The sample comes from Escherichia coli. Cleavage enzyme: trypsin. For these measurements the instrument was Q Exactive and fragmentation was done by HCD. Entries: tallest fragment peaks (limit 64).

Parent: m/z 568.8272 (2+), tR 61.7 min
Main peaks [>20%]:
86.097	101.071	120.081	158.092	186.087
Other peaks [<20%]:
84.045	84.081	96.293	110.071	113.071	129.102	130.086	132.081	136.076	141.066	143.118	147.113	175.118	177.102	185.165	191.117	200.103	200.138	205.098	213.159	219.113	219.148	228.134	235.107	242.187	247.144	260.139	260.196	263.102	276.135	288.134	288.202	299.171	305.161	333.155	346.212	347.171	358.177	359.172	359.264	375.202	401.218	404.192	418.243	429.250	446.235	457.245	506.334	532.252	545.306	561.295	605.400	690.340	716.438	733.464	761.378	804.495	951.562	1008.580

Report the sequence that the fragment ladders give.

At charge 2+, a precursor m/z of 568.8272 gives a neutral mass of 1135.640 Da.

y ladder from the C-terminus, baseline water + proton = 19.018:
y1 147.113: +128.095 = K
y2 260.196: +113.083 = L/I
y3 359.264: +99.068 = V
y4 506.334: +147.070 = F
y5 605.400: +99.066 = V
y6 733.464: +128.064 = Q
y7 804.495: +71.031 = A
y8 951.562: +147.067 = F
y9 1008.580: +57.018 = G
Delta (MH+ - last y): 128.07 = A with the terminal +57.02

b-ion ladder, read starting at the N-terminus, from a single proton (1.007):
b2 186.087: +185.080 = tentatively A + N, or G + Q, order unknown
b3 333.155: +147.068 = F
b4 404.192: +71.037 = A
b5 532.252: +128.060 = Q

The spectrum matches (cam)-AGFAQVFVLK, whose calculated mass is 1135.639 Da. The masses do not tell L from I, so that choice is not read from the ladders.

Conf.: fairly confident
Peak identities: imm(Q-NH3) at 84.045, imm(K-NH3) at 84.081, imm(L/I) at 86.097, a1 at 101.071, imm(F) at 120.081, y1-H2O at 129.102, y1-NH3 at 130.086, y1 at 147.113, a2 at 158.092, internal GF-CO at 177.102, internal VL-CO at 185.165, b2 at 186.087, internal FA-CO at 191.117, internal AQ at 200.103, internal QV-CO at 200.138, internal GF at 205.098, internal VL at 213.159, internal FA at 219.113, internal VF-CO at 219.148, internal QV at 228.134, y2-H2O at 242.187, internal VF at 247.144, y2 at 260.196, internal GFA at 276.135, internal AQV at 299.171, a3 at 305.161, b3 at 333.155, internal VFV at 346.212, internal FAQ at 347.171, y3 at 359.264, internal QVF at 375.202, b4 at 404.192, internal FAQV at 446.235, y4 at 506.334, b5 at 532.252, y5 at 605.400, y6-NH3 at 716.438, y6 at 733.464, y7 at 804.495, y8 at 951.562, y9 at 1008.580